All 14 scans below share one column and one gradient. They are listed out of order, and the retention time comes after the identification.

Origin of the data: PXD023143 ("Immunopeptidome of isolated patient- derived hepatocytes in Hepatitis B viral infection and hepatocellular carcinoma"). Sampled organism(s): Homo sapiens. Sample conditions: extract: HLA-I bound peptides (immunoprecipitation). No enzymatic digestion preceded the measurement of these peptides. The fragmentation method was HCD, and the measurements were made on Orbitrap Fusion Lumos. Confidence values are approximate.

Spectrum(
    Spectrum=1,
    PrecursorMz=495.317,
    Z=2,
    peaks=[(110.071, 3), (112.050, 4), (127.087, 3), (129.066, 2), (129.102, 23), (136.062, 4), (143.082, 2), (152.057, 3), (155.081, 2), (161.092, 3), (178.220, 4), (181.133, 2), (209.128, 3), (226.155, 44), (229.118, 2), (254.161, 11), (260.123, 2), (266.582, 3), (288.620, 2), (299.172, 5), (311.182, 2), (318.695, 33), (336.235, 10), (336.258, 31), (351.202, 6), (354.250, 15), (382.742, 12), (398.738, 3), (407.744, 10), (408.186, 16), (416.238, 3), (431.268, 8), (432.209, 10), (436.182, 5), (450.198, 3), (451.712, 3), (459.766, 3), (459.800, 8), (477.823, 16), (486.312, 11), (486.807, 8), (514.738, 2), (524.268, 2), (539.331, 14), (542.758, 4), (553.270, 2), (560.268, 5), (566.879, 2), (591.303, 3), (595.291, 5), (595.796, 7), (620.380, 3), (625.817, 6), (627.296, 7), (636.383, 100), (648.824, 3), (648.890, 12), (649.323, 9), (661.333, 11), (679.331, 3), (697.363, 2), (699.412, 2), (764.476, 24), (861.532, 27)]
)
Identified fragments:
y5: 539.331
y6 +P: 636.383
y6^2: 318.695
y7 +K: 764.476
y7^2: 382.742
y8 +P: 861.532
y8^2: 431.268
b2 +KP: 226.155
b3 +K: 354.250
b2-NH3: 209.128
prec-H2O^2: 486.312
prec-NH3^2: 486.807
Best match: KPKPPPVRA
Estimated probability: 99%
tR = 20.6 min

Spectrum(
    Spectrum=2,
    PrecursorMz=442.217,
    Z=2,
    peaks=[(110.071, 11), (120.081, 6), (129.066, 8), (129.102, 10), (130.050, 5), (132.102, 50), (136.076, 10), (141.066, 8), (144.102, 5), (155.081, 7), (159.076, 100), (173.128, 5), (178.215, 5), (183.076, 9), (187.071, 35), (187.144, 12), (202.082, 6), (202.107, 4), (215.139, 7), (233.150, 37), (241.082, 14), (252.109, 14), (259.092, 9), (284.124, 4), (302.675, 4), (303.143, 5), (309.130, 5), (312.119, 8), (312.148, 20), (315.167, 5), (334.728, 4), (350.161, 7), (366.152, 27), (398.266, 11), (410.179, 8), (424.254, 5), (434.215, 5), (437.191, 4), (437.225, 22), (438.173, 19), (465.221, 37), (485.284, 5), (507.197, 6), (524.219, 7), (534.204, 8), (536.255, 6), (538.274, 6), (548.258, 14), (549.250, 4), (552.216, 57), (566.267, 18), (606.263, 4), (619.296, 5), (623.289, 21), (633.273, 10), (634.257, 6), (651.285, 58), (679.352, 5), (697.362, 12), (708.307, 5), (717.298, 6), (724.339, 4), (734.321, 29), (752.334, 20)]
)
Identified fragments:
y1 +I: 132.102
y2 +T: 233.150
y7: 697.362
b2 +DA: 187.071
b5 +GGH: 438.173
b6 +N: 552.216
b7 +V: 651.285
b8 +T: 752.334
y2-H2O: 215.139
y7-H2O: 679.352
b6-H2O: 534.204
b7-H2O: 633.273
b7-NH3: 634.257
b8-H2O: 734.321
a2: 159.076
a5: 410.179
a6: 524.219
a7: 623.289
a8: 724.339
AG internal: 129.066
HN internal: 252.109
GHN internal: 309.130
NVT internal: 315.167
GGHN internal: 366.152
imm. H: 110.071
Best match: DAGGHNVTI
Estimated probability: 99%
tR = 39.0 min

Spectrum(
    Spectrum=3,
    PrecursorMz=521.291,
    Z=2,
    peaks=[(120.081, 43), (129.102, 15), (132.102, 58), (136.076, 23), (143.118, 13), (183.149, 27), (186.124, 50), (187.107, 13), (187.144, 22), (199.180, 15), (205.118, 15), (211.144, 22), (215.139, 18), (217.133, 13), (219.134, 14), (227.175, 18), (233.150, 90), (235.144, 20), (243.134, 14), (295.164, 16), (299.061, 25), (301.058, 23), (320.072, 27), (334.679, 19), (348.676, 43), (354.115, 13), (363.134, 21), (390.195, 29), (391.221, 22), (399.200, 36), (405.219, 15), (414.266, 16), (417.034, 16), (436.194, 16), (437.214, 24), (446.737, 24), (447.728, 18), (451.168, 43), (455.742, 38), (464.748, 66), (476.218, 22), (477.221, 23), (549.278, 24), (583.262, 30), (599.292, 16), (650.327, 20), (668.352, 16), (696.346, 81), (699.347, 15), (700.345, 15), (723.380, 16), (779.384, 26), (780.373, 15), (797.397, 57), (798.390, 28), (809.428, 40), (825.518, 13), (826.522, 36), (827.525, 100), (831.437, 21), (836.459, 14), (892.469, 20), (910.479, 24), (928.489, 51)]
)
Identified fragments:
y1 +I: 132.102
y2 +T: 233.150
y7: 831.437
y8 +P: 928.489
y8^2: 464.748
b2 +LP: 211.144
b5 +SNH: 549.278
b6 +F: 696.346
b6^2: 348.676
b7 +L: 809.428
b7^2: 405.219
b8 +T: 910.479
b8^2: 455.742
y2-H2O: 215.139
b8-H2O: 892.469
b8-H2O^2: 446.737
a2: 183.149
a6: 668.352
PSNH internal: 436.194
PSNHF internal: 583.262
imm. F: 120.081
Best match: LPSNHFLTI
Estimated probability: 99%
tR = 70.3 min

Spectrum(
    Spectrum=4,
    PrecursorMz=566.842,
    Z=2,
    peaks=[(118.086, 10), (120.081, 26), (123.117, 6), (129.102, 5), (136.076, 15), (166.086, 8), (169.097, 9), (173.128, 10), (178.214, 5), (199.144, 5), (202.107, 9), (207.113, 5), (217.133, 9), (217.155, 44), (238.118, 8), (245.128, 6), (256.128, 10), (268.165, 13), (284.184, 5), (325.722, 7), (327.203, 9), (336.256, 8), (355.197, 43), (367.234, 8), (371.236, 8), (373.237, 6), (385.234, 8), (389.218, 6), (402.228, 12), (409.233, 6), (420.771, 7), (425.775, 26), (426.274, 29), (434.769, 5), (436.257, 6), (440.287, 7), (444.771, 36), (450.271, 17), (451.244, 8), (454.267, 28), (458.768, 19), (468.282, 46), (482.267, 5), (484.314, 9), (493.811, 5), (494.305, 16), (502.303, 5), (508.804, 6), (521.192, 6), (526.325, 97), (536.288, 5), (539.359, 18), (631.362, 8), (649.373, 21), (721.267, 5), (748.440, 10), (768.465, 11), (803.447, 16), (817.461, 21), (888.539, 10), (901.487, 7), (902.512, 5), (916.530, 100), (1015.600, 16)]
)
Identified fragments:
y1 +V: 118.086
y2 +V: 217.155
y5 +PAV: 484.314
b2 +FP: 245.128
b4 +YK: 536.288
b5 +I: 649.373
b7 +PA: 817.461
b7^2: 409.233
b8 +V: 916.530
b8^2: 458.768
b9 +V: 1015.600
y2-H2O: 199.144
b5-H2O: 631.362
a2: 217.133
a8: 888.539
PAV internal: 268.165
PAVV internal: 367.234
PYK internal: 389.218
PYKI internal: 502.303
imm. F: 120.081
imm. Y: 136.076
Best match: FPYKIPAVVV
Estimated probability: 99%
tR = 79.0 min

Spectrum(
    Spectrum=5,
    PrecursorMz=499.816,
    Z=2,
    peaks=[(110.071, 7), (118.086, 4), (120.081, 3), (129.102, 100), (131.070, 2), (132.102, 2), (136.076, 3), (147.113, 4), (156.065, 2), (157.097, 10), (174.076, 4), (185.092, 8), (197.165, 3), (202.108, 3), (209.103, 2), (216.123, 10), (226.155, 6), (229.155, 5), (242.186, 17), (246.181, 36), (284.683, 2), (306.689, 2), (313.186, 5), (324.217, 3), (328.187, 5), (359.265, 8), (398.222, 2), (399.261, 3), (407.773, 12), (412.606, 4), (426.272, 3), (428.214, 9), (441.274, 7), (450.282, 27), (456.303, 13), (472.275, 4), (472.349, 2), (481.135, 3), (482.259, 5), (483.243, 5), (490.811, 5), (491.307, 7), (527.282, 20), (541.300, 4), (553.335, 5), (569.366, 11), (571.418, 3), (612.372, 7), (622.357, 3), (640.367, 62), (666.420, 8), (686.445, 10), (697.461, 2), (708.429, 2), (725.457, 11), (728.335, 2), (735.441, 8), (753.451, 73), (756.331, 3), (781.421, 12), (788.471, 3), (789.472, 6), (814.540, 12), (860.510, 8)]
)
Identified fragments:
y1 +V: 118.086
y2 +K: 246.181
y3 +L: 359.265
y4 +I: 472.349
y5 +V: 571.418
y6 +D: 686.445
y7 +K: 814.540
y7^2: 407.773
y8^2 +P: 456.303
b2 +SP: 185.092
b3 +K: 313.186
b4 +D: 428.214
b5 +V: 527.282
b6 +I: 640.367
b7 +L: 753.451
b8^2 +K: 441.274
y2-NH3: 229.155
y7-NH3^2: 399.261
b6-H2O: 622.357
b7-H2O: 735.441
a2: 157.097
a6: 612.372
a7: 725.457
prec-H2O^2: 490.811
prec-NH3^2: 491.307
PK internal: 226.155
LK internal: 242.186
DVI internal: 328.187
PKDVI internal: 553.335
PKDVIL internal: 666.420
Best match: SPKDVILKV
Estimated probability: 99%
tR = 50.8 min

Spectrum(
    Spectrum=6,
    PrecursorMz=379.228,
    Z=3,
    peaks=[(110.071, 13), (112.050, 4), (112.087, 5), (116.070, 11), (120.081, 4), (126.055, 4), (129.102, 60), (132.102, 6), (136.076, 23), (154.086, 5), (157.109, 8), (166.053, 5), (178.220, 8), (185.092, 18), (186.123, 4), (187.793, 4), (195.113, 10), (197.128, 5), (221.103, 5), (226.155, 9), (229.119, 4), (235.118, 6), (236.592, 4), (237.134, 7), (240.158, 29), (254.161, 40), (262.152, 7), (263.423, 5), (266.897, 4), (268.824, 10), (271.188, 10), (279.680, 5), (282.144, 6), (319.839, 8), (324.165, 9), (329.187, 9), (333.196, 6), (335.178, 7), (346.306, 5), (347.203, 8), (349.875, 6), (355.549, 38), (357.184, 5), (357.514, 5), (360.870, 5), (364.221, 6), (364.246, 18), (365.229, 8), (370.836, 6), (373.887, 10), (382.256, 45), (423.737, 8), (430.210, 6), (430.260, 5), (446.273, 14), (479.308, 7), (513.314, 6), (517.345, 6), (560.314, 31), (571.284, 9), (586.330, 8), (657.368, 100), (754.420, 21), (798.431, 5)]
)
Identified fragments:
y3 +RTA: 347.203
y4 +V: 446.273
y5 +N: 560.314
y6 +P: 657.368
y6^2: 329.187
y7 +P: 754.420
b2 +RP: 254.161
b3 +K: 382.256
b4 +P: 479.308
b4^2: 240.158
b2-NH3: 237.134
b3-H2O: 364.246
b3-NH3: 365.229
b5-H2O^2: 279.680
PP internal: 195.113
PK internal: 226.155
imm. R-NH3: 112.087
Best match: RPKPPNVRTA
Estimated probability: 99%
tR = 22.8 min

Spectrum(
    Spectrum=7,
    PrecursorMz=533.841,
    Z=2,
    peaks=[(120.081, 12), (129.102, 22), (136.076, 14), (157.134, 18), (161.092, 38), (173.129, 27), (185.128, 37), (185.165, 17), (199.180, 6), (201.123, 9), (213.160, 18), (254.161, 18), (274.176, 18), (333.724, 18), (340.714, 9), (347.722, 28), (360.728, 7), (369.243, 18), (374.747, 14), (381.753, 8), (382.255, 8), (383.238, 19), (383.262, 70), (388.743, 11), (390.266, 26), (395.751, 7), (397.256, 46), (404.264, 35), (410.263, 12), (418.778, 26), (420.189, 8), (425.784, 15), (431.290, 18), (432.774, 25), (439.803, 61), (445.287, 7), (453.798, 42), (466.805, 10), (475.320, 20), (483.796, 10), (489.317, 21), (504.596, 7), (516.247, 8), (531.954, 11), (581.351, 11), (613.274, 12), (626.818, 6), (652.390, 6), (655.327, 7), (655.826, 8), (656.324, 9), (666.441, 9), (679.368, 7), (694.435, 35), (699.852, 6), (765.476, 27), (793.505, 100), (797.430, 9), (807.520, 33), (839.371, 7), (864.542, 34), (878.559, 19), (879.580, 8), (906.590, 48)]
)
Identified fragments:
y2 +AA: 161.092
y3 +L: 274.176
b2 +RP: 254.161
b3 +K: 382.255
b5 +AQ: 581.351
b6 +L: 694.435
b6^2: 347.722
b7 +V: 793.505
b7^2: 397.256
b8 +L: 906.590
b8^2: 453.798
b9^2 +A: 489.317
b7-NH3^2: 388.743
b8-NH3^2: 445.287
a6: 666.441
Best match: RPKAQLVLAA
Estimated probability: 99%
tR = 44.0 min

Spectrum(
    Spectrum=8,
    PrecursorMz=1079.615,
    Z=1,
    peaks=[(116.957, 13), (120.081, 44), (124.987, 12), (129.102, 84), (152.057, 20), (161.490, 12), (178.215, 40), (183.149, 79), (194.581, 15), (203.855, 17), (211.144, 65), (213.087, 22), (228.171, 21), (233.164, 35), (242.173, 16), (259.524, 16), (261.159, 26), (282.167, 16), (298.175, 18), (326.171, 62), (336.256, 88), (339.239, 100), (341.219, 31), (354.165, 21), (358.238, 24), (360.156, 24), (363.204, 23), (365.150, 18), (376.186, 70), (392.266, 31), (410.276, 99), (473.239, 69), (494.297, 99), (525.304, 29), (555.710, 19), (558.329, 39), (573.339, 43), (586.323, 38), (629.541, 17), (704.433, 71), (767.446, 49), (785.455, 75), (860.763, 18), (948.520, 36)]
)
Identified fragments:
y4: 494.297
y6 +PI: 704.433
b2 +FL: 261.159
b3 +D: 376.186
b4 +P: 473.239
b5 +I: 586.323
b7 +KA: 785.455
b8 +Y: 948.520
b7-H2O: 767.446
a2: 233.164
a5: 558.329
LDP internal: 326.171
PIK internal: 339.239
KAY internal: 363.204
PIKA internal: 410.276
PIKAY internal: 573.339
imm. F: 120.081
Best match: FLDPIKAYL
Estimated probability: 99%
tR = 83.1 min

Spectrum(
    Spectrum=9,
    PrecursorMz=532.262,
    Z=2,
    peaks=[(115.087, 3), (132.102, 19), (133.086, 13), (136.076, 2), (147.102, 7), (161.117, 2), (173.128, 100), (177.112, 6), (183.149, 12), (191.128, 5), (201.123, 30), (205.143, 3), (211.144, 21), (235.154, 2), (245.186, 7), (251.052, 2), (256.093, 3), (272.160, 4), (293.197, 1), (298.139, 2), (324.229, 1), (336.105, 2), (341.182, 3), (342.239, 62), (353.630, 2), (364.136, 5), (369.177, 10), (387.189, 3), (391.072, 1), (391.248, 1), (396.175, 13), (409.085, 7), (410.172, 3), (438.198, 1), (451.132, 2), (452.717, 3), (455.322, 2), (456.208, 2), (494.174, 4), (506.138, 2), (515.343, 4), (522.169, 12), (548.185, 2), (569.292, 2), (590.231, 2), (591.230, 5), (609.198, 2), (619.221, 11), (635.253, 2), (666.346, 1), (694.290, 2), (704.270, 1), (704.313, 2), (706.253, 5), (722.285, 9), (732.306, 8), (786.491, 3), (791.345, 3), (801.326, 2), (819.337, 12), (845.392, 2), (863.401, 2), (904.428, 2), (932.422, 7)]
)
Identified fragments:
y1 +I: 132.102
y2 +L: 245.186
y3 +P: 342.239
y8: 863.401
b2 +SI: 201.123
b5 +SCC: 494.174
b7 +ID: 722.285
b8 +P: 819.337
b9 +L: 932.422
y3-H2O: 324.229
y8-H2O: 845.392
b7-H2O: 704.270
b8-H2O: 801.326
a2: 173.128
a7: 694.290
a8: 791.345
a9: 904.428
PL-CO internal: 183.149
PL internal: 211.144
Best match: SISCCIDPLI
Estimated probability: 98%
tR = 87.7 min

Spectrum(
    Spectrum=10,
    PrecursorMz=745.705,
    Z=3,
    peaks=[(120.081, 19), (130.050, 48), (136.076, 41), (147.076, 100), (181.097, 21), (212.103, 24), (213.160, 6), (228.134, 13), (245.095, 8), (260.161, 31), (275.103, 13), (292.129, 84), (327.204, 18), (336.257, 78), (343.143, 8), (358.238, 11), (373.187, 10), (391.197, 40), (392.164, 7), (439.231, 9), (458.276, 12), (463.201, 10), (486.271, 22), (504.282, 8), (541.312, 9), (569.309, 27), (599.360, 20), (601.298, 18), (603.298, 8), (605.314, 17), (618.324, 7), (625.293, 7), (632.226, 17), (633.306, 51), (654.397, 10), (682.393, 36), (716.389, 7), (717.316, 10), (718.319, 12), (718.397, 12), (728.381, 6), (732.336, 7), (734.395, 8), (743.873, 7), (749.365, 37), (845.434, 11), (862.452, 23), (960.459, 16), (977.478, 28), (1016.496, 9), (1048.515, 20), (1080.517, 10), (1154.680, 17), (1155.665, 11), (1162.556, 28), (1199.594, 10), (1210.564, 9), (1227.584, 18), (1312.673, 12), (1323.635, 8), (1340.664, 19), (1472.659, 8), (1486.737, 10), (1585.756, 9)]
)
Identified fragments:
y1 +Q: 147.076
y2 +I: 260.161
y6: 734.395
y7 +Q: 862.452
y8 +D: 977.478
y9 +A: 1048.515
y10 +N: 1162.556
y13 +PNL: 1486.737
y13^2: 743.873
b2 +YQ: 292.129
b3 +V: 391.197
b4 +L: 504.282
b5 +N: 618.324
b6 +M: 749.365
b8 +PN: 960.459
y1-NH3: 130.050
b2-NH3: 275.103
b3-H2O: 373.187
b4-H2O: 486.271
b5-NH3: 601.298
b6-NH3: 732.336
PN internal: 212.103
VL internal: 213.160
QV internal: 228.134
VLN internal: 327.204
NMP internal: 343.143
PNLN internal: 439.231
PNLNAD internal: 625.293
imm. F: 120.081
imm. Y: 136.076
Best match: YQVLNMPNLNADQRNGFIQ
Estimated probability: 99%
tR = 75.8 min

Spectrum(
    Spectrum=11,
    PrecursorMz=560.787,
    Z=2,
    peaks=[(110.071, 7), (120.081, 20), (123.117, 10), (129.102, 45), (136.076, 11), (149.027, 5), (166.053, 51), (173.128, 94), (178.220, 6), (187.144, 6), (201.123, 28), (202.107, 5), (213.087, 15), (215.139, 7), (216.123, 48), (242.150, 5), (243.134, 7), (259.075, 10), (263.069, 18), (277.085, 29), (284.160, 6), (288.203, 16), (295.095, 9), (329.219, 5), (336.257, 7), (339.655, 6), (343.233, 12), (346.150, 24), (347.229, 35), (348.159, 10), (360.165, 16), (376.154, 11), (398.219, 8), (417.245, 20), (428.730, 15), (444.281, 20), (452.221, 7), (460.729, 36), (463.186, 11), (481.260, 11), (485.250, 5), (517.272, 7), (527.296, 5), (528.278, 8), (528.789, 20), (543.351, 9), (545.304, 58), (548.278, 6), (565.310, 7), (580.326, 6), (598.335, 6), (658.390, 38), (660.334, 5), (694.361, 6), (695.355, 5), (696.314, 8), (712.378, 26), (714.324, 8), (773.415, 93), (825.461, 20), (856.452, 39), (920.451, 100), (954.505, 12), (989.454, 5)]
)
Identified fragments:
y2 +RL: 288.203
y3 +E: 417.245
y4 +Q: 545.304
y5 +L: 658.390
y6 +D: 773.415
y7 +M[+15.9949]: 920.451
y7^2: 460.729
y8^2 +L: 517.272
b2 +SL: 201.123
b3 +M[+15.9949]: 348.159
b4 +D: 463.186
y4-H2O: 527.296
y4-NH3: 528.278
y7-CH4SO: 856.452
y7-CH4SO^2: 428.730
y7-NH3^2: 452.221
b3-CH4SO: 284.160
a2: 173.128
prec-CH4SO^2: 528.789
LQ internal: 242.150
M[+15.9949]D internal: 263.069
LM[+15.9949]D internal: 376.154
Best match: SLM[+15.9949]DLQERL
Estimated probability: 99%
tR = 58.9 min

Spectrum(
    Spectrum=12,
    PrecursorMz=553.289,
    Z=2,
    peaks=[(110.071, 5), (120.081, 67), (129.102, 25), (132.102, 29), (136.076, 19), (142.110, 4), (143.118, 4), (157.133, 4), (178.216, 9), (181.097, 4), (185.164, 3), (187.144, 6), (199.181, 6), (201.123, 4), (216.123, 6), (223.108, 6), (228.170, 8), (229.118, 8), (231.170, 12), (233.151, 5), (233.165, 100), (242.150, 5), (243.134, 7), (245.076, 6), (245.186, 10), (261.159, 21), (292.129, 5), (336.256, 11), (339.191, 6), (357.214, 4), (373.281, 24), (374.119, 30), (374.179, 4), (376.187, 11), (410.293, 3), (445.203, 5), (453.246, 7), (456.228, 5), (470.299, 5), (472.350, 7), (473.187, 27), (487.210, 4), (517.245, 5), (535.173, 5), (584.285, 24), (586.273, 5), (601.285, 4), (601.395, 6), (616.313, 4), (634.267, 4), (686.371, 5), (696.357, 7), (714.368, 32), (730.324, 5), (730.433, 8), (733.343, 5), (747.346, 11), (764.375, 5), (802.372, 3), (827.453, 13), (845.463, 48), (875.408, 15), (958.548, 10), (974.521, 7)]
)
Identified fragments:
y1 +I: 132.102
y2 +V: 231.170
b4: 456.228
b5 +Q: 584.285
b6 +Y: 747.346
b7 +Q: 875.408
b6-NH3: 730.324
imm. Y: 136.076
Best match: MPNIQYQVI
Estimated probability: 99%
tR = 75.5 min

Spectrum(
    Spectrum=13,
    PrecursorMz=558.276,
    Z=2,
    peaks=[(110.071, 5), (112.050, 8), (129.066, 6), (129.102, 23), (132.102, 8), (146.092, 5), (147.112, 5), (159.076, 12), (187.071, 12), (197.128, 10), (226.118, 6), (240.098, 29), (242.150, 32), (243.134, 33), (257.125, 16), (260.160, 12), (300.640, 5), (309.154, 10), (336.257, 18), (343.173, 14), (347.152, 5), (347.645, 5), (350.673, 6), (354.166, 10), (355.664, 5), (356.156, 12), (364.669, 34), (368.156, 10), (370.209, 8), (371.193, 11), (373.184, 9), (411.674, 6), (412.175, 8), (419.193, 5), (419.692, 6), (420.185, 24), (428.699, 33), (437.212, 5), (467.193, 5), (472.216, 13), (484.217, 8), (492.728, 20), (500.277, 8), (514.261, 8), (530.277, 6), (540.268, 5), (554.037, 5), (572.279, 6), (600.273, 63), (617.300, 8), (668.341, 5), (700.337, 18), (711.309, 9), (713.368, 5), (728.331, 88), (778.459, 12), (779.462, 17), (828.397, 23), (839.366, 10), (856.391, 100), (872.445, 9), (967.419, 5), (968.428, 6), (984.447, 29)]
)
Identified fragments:
y1 +I: 132.102
y2 +Q: 260.160
b2 +DA: 187.071
b3 +R: 343.173
b4 +E: 472.216
b5 +Q: 600.273
b5^2: 300.640
b6 +Q: 728.331
b6^2: 364.669
b7 +Q: 856.391
b7^2: 428.699
b8 +Q: 984.447
b8^2: 492.728
y2-H2O: 242.150
y2-NH3: 243.134
y3-H2O: 370.209
y3-NH3: 371.193
b6-NH3: 711.309
b6-H2O^2: 355.664
b6-NH3^2: 356.156
b7-NH3: 839.366
b7-H2O^2: 419.692
b7-NH3^2: 420.185
b8-NH3: 967.419
b8-NH3^2: 484.217
a2: 159.076
a5: 572.279
a6: 700.337
a7: 828.397
QQ internal: 257.125
b8-NH3 13C: 968.428
Best match: DAREQQQQI
Estimated probability: 99%
tR = 29.1 min

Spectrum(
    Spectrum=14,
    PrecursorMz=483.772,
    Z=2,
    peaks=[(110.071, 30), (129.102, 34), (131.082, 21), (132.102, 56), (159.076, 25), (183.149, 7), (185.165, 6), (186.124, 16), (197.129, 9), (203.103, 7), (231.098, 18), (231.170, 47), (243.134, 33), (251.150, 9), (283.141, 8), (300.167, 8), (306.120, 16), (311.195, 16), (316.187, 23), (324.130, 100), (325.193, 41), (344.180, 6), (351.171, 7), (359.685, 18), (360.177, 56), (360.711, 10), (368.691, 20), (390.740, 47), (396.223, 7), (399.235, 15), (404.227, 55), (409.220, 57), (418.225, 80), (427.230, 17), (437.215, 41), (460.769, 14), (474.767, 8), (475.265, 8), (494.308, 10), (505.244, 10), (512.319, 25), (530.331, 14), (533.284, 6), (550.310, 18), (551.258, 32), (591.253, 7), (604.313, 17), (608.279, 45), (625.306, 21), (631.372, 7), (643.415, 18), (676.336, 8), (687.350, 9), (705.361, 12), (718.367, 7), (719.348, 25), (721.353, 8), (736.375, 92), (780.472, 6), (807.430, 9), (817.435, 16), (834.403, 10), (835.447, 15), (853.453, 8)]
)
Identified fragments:
y1 +I: 132.102
y2 +V: 231.170
y5 +NGK: 530.331
y6 +L: 643.415
y7 +H: 780.472
y7^2: 390.740
b3 +DAH: 324.130
b4 +L: 437.215
b5 +N: 551.258
b6 +G: 608.279
b7 +K: 736.375
b7^2: 368.691
b8 +V: 835.447
b8^2: 418.225
b3-H2O: 306.120
b6-NH3: 591.253
b7-H2O: 718.367
b7-NH3: 719.348
b7-H2O^2: 359.685
b7-NH3^2: 360.177
b8-H2O: 817.435
b8-H2O^2: 409.220
a2: 159.076
prec-H2O^2: 474.767
GK internal: 186.124
HL internal: 251.150
NGK internal: 300.167
NGKV internal: 399.235
imm. H: 110.071
prec-H2O^2 13C: 475.265
Best match: DAHLNGKVI
Estimated probability: 99%
Further peaks fit a co-eluting peptide: SAM[+15.9949]KAVTEL (2+, m/z 483.25): b5 505.244, b6 604.313, b7 705.361, y7 807.430, b8 834.403
tR = 39.3 min